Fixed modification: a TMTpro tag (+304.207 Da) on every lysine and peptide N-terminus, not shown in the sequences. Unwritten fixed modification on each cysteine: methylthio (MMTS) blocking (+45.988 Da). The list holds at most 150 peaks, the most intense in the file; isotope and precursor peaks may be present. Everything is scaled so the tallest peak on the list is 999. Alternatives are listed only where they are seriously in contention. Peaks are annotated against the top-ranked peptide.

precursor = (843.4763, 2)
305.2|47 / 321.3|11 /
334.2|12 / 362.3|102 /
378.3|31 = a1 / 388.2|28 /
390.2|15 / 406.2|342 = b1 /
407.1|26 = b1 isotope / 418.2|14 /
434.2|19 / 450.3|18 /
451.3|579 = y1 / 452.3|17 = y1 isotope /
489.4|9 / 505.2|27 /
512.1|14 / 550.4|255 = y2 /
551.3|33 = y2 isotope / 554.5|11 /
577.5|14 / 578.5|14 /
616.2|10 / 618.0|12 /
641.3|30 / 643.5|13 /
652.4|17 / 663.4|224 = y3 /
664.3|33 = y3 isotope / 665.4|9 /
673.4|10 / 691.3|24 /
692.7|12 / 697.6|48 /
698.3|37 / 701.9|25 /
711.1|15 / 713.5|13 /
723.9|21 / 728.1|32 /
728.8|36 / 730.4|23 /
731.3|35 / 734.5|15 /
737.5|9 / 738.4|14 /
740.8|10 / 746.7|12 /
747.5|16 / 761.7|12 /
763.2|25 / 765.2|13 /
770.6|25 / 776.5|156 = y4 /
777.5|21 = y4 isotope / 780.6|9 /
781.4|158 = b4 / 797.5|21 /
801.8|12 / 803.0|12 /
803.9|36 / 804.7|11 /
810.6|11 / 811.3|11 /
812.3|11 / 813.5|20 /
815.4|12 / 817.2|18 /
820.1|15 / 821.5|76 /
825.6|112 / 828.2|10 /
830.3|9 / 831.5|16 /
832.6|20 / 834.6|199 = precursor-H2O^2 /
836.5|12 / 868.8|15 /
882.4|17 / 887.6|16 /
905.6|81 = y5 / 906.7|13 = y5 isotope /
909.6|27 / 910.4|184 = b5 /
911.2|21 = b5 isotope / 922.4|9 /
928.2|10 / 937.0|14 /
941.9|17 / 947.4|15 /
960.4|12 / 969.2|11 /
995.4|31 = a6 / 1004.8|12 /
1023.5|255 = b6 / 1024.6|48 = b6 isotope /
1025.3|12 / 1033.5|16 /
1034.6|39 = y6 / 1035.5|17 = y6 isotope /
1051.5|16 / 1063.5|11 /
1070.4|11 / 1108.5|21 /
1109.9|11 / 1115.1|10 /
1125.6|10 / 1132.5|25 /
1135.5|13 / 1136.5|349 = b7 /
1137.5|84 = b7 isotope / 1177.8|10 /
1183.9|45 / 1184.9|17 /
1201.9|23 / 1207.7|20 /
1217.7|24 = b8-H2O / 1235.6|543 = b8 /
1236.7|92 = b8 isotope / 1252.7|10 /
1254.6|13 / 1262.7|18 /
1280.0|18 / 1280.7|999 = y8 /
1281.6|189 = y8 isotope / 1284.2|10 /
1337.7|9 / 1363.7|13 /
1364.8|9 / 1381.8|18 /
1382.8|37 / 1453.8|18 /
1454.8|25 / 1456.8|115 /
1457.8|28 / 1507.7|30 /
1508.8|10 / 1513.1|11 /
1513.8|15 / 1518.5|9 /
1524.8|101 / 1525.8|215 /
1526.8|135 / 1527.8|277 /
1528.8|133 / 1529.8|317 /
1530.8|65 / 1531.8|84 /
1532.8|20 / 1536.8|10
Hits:
1. TPCEEILVK [99%]
Modified residues: only the fixed ones | Formula: C62[13C]14H130N12[15N]4O21S2 | Calculated mass: 1684.9389 Da | Precursor error: -0.5 ppm | Matched intensity: 58% | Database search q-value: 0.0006 | Order taken from the database: P2-C3

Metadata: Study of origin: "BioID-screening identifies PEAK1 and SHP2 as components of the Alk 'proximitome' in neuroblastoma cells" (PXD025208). The sample material stems from Homo sapiens. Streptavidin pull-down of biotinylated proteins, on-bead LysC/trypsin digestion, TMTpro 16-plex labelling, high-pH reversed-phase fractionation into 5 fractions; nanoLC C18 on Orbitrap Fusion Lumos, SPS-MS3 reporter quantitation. Conditions of this sample: strain: neuroblastoma cell line expressing inducible ALK-BirA*; material: cells; extract: streptavidin pull-down of biotinylated proteins. Enzyme used for proteolysis: trypsin. The mass spectrometer used was Orbitrap Fusion Lumos, with CID as the fragmentation method. Fragment tolerance: 0.5 m/z.